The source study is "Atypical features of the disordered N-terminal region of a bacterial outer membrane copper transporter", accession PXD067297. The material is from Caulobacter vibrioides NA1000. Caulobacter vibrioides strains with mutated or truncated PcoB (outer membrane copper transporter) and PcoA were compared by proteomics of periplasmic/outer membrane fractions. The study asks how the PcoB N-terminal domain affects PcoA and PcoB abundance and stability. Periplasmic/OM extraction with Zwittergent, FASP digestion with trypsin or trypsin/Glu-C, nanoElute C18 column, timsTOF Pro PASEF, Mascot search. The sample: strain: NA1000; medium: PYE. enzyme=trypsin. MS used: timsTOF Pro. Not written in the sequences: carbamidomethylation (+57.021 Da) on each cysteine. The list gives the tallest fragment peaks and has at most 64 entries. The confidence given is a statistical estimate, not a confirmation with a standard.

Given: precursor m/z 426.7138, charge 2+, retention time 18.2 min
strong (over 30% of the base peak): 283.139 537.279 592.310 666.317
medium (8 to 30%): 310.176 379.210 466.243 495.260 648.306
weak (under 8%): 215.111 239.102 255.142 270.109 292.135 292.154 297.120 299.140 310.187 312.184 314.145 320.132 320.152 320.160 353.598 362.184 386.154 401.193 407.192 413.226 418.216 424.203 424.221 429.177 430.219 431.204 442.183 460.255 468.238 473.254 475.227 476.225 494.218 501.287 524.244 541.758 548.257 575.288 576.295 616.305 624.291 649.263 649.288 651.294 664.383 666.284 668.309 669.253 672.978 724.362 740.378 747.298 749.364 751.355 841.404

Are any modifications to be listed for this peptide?
Modifications to report: none.

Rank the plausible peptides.
SVEASFGR
Match confidence: secure

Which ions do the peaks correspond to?
215.111 y2-NH3+ | 362.184 y3-NH3+ | 379.210 y3+ | 466.243 y4+ | 537.279 y5+ | 648.306 y6-H2O+ | 649.288 y6-NH3+ | 666.317 y6+